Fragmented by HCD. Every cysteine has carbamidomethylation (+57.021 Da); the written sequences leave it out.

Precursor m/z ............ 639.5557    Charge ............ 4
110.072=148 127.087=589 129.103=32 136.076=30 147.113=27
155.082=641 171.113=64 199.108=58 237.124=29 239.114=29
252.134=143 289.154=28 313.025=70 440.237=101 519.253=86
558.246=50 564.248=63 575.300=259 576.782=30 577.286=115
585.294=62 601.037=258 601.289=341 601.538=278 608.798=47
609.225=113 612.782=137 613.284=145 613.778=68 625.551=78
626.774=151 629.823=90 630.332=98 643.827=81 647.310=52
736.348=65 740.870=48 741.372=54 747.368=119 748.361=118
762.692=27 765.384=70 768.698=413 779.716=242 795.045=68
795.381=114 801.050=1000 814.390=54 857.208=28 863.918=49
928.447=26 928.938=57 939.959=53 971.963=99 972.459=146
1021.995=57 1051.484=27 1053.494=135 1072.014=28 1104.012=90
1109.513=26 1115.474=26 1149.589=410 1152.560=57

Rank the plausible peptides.
GPPPTYSEVM[Oxidation]GHHPGASFLHHQR
Reliability: confident

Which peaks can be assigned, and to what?
y21 3+ = 801.050, b2 = 155.082, a2 = 127.087, y20 3+ = 768.698, y10 = 1149.589, y21 4+ isotope = 601.289, y21 4+ 2nd isotope = 601.538, y10 2+ = 575.300, y21 4+ = 601.037, imm. H = 110.072, y17 2+ isotope = 972.459, b3 = 252.134, y18 2+ = 1053.494, y3 = 440.237, y17 2+ = 971.963, y19 2+ = 1104.012, y11 2+ = 643.827, y19 3+ = 736.348, internal PT-CO = 171.113, internal PT = 199.108, y14 2+ = 814.390, y13 2+ isotope = 741.372, y17-CH4SO 2+ = 939.959, y15 2+ = 863.918, y13 2+ = 740.870, imm. Y = 136.076, y4 2+ = 289.154, y19-CH4SO 2+ = 1072.014, b9 = 928.447